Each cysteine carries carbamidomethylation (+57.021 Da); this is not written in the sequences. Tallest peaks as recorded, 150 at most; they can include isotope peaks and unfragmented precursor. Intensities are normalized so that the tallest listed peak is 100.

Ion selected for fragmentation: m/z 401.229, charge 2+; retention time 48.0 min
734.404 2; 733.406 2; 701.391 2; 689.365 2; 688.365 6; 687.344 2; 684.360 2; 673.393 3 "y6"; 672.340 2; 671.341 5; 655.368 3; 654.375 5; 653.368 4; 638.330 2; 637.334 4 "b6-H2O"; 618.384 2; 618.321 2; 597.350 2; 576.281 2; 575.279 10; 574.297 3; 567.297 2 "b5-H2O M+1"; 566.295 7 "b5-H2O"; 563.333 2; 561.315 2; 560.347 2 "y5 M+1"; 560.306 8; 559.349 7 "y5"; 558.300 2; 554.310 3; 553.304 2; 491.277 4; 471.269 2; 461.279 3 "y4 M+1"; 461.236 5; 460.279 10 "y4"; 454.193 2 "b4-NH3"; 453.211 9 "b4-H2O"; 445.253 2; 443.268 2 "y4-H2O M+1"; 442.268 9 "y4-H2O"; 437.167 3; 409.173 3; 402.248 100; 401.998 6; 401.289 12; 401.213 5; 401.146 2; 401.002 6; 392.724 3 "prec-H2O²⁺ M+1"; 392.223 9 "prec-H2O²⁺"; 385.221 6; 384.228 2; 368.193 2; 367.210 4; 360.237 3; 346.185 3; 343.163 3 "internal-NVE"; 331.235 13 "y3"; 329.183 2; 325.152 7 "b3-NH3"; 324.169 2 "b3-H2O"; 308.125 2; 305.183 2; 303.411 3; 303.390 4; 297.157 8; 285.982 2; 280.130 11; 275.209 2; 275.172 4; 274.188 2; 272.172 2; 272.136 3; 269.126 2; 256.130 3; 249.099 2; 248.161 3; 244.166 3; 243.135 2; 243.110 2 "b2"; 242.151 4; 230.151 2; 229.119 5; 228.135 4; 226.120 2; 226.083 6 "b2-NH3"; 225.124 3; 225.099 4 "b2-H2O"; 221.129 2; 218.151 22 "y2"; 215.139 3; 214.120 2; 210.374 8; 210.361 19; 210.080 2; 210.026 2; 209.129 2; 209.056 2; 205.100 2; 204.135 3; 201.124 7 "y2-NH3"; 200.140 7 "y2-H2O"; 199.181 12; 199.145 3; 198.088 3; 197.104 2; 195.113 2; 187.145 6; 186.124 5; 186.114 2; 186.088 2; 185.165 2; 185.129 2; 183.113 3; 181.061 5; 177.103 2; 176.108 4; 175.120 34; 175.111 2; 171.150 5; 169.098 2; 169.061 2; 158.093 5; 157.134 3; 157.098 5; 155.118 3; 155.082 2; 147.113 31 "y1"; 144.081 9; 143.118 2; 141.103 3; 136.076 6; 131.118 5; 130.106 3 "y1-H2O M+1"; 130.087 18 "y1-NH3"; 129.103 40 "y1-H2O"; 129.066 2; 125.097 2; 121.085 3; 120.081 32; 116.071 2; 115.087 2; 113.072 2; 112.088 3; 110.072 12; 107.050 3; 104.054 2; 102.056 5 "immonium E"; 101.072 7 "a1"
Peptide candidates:
- QNVELAK, 0.99
Modified residues: none
Molecular formula: C34H60N10O12
Backbone bonds with an ion: 6 of 6
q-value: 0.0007
Source protein: Large ribosomal subunit protein uL4 (RpL4, P09180)
Residues: 361-367
Taxon: Drosophila melanogaster

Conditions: The biological source of the sample is Drosophila melanogaster. The study maps mitochondrial protein methylation in Drosophila larvae using stable isotope labelling of amino acids in flies (methyl-SILAF) on holidic food. These runs appear to test whether folate species contribute methyl groups to proteins: larvae were fed heavy-labelled serine and total lysates were compared with a background run. For digestion, trypsin was used. Fragmentation type: HCD.